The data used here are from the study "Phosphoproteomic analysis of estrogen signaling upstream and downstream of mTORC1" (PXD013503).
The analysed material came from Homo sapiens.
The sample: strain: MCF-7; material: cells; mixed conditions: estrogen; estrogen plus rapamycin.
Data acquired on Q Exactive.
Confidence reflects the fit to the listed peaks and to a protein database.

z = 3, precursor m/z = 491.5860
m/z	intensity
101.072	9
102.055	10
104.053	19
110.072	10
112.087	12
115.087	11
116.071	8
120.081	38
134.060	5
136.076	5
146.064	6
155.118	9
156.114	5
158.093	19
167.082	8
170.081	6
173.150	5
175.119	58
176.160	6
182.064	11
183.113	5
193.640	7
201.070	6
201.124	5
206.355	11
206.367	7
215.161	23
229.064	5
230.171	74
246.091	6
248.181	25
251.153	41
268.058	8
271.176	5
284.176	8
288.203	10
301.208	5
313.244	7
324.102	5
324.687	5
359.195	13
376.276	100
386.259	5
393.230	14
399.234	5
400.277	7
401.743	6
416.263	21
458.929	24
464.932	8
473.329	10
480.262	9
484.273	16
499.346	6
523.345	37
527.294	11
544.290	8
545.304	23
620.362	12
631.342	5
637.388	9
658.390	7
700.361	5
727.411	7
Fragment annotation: y1 (175.119), y2 (288.203), y3 (416.263), y4 (545.304), y5 (658.390), b1^2 (193.640), b2^2 (251.153), b3^2 (324.687), y1-17 (158.093), y2-17 (271.176), y3-17 (399.234), y4-18 (527.294), y6-98 (727.411), b2-17 (484.273), b3-17 (631.342), b4-98^2 (359.195), b6-98^2 (480.262), b7-98^2 (544.290), p-98^3 (458.929), imm(Q) (101.072), imm(E) (102.055), imm(R-17) (112.087), imm(F) (120.081), tag ion (230.171)
Best candidate: [TMT6plex]-RDFS[Phospho]LEQLR
Chance of being right: 99%
Modifications: a TMT 6/10/11-plex tag on the N-terminus and phosphorylation on S4
Theoretical neutral mass: 1471.7387 Da
Matched intensity: 49%
Organism: Homo sapiens
Neutral mass: 1471.736 Da
Order taken from the database: none